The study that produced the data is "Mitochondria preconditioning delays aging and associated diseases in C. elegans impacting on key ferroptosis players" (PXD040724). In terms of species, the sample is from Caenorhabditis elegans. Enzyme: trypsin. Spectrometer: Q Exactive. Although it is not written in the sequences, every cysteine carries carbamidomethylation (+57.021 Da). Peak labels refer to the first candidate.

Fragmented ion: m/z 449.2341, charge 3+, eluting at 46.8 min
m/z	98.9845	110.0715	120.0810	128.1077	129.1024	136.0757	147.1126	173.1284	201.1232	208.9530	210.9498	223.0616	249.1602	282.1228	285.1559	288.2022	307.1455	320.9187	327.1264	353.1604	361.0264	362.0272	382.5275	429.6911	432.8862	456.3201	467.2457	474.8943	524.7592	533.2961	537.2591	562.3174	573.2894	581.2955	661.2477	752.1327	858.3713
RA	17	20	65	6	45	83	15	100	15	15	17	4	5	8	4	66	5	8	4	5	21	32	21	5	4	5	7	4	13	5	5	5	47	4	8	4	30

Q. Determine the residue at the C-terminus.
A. R, arginine.

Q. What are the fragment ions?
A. 136.0757 -> imm. Y | 173.1284 -> a2 | 201.1232 -> b2 | 285.1559 -> b5^2 | 288.2022 -> y2 | 382.5275 -> y9^3 | 467.2457 -> y7^2 | 524.7592 -> y8^2 | 573.2894 -> y9^2

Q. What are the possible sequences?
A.
  SIPDRPYNDLR 0.99